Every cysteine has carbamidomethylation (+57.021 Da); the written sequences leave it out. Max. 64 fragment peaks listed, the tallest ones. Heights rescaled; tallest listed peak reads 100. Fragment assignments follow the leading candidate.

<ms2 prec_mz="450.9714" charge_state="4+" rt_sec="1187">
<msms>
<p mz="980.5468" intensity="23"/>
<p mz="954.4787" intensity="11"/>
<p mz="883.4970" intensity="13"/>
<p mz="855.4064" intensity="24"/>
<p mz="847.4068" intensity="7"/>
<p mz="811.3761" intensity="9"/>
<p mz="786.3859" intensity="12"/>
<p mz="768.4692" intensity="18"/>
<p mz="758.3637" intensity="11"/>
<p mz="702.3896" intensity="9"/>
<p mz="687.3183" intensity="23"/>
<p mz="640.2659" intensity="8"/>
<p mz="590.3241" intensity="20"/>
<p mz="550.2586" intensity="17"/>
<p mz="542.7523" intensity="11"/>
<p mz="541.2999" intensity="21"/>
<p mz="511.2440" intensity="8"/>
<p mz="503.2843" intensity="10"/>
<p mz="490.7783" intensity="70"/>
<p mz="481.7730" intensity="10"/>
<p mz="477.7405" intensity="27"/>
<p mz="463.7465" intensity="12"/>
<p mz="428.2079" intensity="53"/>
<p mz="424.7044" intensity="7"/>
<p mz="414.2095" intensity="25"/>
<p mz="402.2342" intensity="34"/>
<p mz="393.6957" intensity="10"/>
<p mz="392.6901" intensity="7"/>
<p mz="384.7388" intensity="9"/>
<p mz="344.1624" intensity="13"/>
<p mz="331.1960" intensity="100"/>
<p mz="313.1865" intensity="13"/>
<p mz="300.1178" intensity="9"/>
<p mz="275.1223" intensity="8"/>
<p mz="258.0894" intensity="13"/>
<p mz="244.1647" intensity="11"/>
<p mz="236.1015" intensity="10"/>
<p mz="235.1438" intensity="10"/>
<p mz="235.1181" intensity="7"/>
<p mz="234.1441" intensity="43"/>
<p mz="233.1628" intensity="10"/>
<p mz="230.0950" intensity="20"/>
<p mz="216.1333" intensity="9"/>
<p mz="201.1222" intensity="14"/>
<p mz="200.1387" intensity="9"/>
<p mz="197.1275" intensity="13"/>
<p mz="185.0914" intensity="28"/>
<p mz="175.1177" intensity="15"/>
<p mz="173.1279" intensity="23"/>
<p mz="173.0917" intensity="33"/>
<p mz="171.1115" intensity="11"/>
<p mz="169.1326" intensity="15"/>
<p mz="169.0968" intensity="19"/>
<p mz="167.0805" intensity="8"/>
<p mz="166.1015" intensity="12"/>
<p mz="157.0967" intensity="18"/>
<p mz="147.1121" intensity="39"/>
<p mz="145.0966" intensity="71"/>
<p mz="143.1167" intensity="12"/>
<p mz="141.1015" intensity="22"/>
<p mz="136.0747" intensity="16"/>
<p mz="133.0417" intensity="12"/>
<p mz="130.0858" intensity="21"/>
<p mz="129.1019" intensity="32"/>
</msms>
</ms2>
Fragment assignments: 147.11 -> y1 +K; 234.14 -> y2 +S; 331.20 -> y3 +P; 166.10 -> y3²⁺; 402.23 -> y4 +A; 503.28 -> y5 +T; 197.13 -> b2 +VP; 786.39 -> b7; 393.70 -> b7²⁺; 954.48 -> b9 +PA; 477.74 -> b9²⁺; 129.10 -> y1-H2O; 130.09 -> y1-NH3; 216.13 -> y2-H2O; 313.19 -> y3-H2O; 157.10 -> y3-H2O²⁺; 169.13 -> a2; 300.12 -> internal-PSD; 550.26 -> internal-PSDLH; 687.32 -> internal-PSDLHH; 133.04 -> C(cam) immonium
Possible peptides:
* VPSDLHHPAPCSTAPSK (99%)
Modifications: only the fixed ones
Monoisotopic mass: 1799.8625 Da
Error: -3.3 ppm
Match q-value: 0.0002
Taxon: Nitrospira moscoviensis
Precursor neutral mass: 1799.856 Da
Order taken from the database: V1-P2, S3-H7, P8-A9, P10-S12

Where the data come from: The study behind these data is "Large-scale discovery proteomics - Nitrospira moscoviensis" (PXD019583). Sample source (organism): Nitrospira moscoviensis. Recorded for this sample: run type: fraction series; strain: M-1; genome: NZ_CP011801.1; material: cells; medium: NOB mineral salts medium with nitrite; setting: membrane bioreactor, steady state; extract: soluble protein fraction, high pH reversed-phase fractionated; fraction: high pH fraction 3. The protease here was trypsin. Spectra were acquired on Q Exactive.